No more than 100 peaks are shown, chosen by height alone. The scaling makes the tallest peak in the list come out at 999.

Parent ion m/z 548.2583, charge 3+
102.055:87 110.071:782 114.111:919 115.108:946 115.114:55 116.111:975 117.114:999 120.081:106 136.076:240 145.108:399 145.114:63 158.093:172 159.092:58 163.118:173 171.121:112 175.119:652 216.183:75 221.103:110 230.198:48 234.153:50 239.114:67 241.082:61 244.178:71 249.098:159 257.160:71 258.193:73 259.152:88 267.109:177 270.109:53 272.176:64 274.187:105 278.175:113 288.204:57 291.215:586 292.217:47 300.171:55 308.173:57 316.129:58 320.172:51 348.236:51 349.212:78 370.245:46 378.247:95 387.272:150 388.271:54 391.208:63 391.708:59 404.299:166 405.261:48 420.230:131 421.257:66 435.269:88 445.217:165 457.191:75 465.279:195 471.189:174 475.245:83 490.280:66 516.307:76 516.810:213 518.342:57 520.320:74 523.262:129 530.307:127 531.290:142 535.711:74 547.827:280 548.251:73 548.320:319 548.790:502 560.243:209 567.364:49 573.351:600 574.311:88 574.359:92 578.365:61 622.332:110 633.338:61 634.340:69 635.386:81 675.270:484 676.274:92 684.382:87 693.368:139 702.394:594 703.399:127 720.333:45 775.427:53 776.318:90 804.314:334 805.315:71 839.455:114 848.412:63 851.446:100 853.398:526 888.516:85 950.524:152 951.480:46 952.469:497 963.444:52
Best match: (itraq4)-NADDDEHEWIVR 99%
Formula: C67[13C]3H103N20[15N]O25 | Bond coverage: 10 of 11 | Residues the ladder does not order: A2-D3
Annotation: E immonium 102.055, H immonium 110.071, tag reporter 114.111, tag reporter 115.108, tag reporter 115.114, tag reporter 116.111, tag reporter 117.114, intact tag 145.108, y1-NH3 158.093, W immonium 159.092, y1 175.119, y2-NH3 257.160, b1 259.152, y2 274.187, y3-NH3 370.245, y3 387.272, y6^2+ 420.230, b3 445.217, b7^2+ 471.189, b8^2+ 535.711, b4 560.243, y4 573.351, y4 iso1 574.359, b5 675.270, b5 iso1 676.274, y5-H2O 684.382, y5 702.394, y5 iso1 703.399, a6 776.318, b6 804.314, b6 iso1 805.315, y6 839.455

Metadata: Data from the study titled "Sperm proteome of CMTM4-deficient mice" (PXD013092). The specimen is from Mus musculus. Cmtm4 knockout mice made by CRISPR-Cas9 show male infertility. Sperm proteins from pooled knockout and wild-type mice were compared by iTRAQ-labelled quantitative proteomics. Experimental condition: material: sperm; itraq mix: Cmtm4 knockout and wild type. Proteins were cut into peptides with trypsin. Spectra were acquired on Q Exactive.